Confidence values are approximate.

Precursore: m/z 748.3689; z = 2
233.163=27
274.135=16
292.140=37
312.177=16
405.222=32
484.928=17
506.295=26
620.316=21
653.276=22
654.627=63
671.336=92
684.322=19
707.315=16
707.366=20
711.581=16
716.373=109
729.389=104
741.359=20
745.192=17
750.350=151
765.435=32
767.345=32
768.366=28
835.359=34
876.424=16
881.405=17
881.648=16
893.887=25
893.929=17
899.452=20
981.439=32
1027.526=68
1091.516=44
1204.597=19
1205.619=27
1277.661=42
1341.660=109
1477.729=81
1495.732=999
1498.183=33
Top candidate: GPHLQSM[Oxidation]PSEQIR
Reliability: fairly high, 85%
Competing matches: something else [very low, 15%]
Mods: oxidation on M7 | Elemental formula: C62H102N20O21S | Theoretical neutral mass: 1494.7249 Da | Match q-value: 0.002 | Protein: Eukaryotic translation initiation factor 3 subunit A (Eif3a, P23116) | Residues: 508-520 | Taxon: Mus musculus | Observed mass: 1494.723 Da | Peptide ends: one end was not made by the enzyme | Residues whose order the peaks leave open: G1-P2, Q5-S6, P8-R13
Assigned peaks: 1495.732 -> precursor, 716.373 -> precursor-64^2, 1341.660 -> y11, 729.389 -> y6, 671.336 -> y11^2, 1091.516 -> y9, 1277.661 -> y11-64, 292.140 -> b3, 767.345 -> b7, 405.222 -> b4, 620.316 -> b6, 899.452 -> y8-64, 1204.597 -> y10, 876.424 -> y7

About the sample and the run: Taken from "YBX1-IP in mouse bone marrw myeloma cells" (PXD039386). Sampled organism(s): Mus musculus. Sample details: material: bone marrow myeloma cells; treatment: immunoprecipitation with anti-YBX1 antibody; extract: YBX1 immunoprecipitate, in-gel trypsin digest. The digesting enzyme was trypsin. MS2 spectra: CID, acquired on Q Exactive HF.